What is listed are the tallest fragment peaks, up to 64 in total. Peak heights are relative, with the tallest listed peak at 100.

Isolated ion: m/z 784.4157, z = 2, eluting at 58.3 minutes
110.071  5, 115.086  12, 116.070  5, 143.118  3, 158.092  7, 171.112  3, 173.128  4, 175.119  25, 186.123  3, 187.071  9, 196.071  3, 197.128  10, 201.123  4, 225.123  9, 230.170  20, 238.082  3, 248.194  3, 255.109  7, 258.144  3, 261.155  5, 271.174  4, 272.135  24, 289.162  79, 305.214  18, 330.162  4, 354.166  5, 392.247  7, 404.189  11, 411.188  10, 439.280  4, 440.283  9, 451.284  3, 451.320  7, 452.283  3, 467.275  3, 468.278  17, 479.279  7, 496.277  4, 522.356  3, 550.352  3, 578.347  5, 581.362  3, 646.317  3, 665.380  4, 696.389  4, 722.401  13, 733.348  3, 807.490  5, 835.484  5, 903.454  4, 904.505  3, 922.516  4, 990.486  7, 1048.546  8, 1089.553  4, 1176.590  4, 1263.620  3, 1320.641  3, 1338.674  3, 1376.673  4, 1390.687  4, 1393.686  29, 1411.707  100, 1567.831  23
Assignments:
mz,ion
175.119,y1
289.162,y2
404.189,y3
646.317,y5
733.348,y6
903.454,y8
990.486,y9
1089.553,y10
1176.590,y11
392.247,b1
479.279,b2
578.347,b3
665.380,b4
722.401,b5
835.484,b6
922.516,b7
158.092,y1-NH3
272.135,y2-NH3
904.505,b7-H2O
451.284,a2
550.352,a3
807.490,a6
1567.831,parent
143.118,int(GI-CO)
171.112,int(GI)
173.128,int(IS-CO)
201.123,int(IS)
258.144,int(SGI)
305.214,intact tag
Ranking:
* [TMTpro]-SSVSGISLEDNR (confidence 99%)
Modified residues: a TMTpro tag on the N-terminus
Theoretical neutral mass: 1566.8174 Da
Precursor mass error: -0.4 ppm
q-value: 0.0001
Protein match: PDZ and LIM domain protein 4 (Pdlim4, P70271)
Organism: Mus musculus
Measured neutral mass: 1566.817 Da

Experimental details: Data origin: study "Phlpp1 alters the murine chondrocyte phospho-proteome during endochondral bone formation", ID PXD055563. Species of origin: Mus musculus. The sample: material: chondrocytes; extract: total protein (unenriched); fraction: 08. Enzymatic digestion was performed using trypsin. Data acquired on Orbitrap Fusion Lumos.